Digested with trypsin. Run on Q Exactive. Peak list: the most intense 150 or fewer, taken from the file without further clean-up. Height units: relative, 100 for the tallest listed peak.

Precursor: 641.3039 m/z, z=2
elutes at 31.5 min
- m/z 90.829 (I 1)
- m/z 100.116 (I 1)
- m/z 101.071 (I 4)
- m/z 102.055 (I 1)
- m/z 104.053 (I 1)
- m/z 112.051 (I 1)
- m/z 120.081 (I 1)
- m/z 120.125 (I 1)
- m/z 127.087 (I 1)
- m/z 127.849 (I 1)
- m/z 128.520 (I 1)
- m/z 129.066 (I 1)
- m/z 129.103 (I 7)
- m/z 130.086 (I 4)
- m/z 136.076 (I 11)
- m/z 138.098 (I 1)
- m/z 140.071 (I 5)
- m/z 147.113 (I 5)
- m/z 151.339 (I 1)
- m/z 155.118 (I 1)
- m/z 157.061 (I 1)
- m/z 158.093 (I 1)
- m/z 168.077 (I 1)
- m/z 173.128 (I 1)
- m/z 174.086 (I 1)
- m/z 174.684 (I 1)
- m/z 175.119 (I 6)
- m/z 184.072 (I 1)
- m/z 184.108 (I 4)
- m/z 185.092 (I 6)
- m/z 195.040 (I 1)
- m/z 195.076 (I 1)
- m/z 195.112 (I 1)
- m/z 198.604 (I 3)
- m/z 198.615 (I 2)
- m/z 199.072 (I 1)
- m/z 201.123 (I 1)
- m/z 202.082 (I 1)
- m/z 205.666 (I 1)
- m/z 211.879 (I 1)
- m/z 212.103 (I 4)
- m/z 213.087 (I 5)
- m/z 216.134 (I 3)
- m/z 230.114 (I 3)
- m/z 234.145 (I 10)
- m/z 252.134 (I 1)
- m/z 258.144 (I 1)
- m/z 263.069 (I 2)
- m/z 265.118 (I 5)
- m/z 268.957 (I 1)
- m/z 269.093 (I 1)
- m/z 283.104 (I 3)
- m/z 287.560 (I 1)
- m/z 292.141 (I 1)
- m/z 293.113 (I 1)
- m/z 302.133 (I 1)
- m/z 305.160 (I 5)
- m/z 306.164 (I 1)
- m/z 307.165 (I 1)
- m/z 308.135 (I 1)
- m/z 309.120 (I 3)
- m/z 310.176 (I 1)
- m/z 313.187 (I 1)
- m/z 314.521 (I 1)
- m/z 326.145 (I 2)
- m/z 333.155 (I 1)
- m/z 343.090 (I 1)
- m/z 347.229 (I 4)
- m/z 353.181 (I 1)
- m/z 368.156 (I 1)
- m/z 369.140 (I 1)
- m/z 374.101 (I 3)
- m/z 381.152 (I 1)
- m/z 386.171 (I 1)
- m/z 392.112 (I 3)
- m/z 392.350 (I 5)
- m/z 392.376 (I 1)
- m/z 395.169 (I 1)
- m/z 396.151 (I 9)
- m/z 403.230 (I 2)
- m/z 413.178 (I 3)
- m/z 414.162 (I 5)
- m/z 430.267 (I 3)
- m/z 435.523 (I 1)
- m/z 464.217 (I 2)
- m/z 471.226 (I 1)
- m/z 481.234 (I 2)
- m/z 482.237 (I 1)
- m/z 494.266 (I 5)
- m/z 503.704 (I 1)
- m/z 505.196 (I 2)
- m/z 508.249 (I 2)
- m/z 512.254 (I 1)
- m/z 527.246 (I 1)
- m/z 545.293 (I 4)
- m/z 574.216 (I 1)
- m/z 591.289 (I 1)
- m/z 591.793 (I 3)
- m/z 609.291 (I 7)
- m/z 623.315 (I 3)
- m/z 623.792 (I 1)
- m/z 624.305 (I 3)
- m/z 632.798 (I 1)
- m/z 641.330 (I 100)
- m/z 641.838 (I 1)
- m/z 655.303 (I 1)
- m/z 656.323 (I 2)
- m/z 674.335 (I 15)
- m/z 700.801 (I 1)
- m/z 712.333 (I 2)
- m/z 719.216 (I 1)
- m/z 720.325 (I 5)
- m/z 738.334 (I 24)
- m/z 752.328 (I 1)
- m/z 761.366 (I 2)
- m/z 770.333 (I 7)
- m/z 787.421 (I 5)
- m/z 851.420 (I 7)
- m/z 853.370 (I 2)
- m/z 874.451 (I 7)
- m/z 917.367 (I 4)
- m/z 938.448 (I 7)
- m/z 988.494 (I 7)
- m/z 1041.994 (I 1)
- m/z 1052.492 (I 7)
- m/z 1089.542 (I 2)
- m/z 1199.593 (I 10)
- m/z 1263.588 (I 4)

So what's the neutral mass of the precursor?
Taking the proton mass 1.00728 off the m/z and then multiplying by 2 gives 1280.593 Da.

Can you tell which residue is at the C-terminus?
That is lysine (K).

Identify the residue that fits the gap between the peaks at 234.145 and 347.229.
gap=113.084; residue=leucine or isoleucine (L/I); residue mass=113.084

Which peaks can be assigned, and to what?
147.113 (y1+) | 234.145 (y2+) | 347.229 (y3+) | 494.266 (y4+) | 609.291 (y5+) | 738.334 (y6+) | 851.420 (y7+) | 938.448 (y8+) | 1052.492 (y9+) | 230.114 (b2+) | 129.103 (y1-H2O+) | 130.086 (y1-NH3+) | 216.134 (y2-H2O+) | 430.267 (y4-CH4SO+) | 545.293 (y5-CH4SO+) | 674.335 (y6-CH4SO+) | 720.325 (y6-H2O+) | 787.421 (y7-CH4SO+) | 874.451 (y8-CH4SO+) | 988.494 (y9-CH4SO+) | 1089.542 (y10-CH4SO+) | 212.103 (b2-H2O+) | 213.087 (b2-NH3+) | 326.145 (b3-H2O+) | 413.178 (b4-H2O+) | 414.162 (b4-NH3+) | 527.246 (b5-NH3+) | 655.303 (b6-H2O+) | 770.333 (b7-H2O+) | 917.367 (b8-H2O+) | 101.071 (a1+) | 374.101 (EDM(+15.99)-H2O internal) | 392.112 (EDM(+15.99) internal) | 505.196 (IEDM(+15.99) internal) | 102.055 (imm E) | 104.053 (imm M)

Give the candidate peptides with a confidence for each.
QTNSIEDM(+15.99)ISK
ID confidence: 99%

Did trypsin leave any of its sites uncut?
No missed cleavages.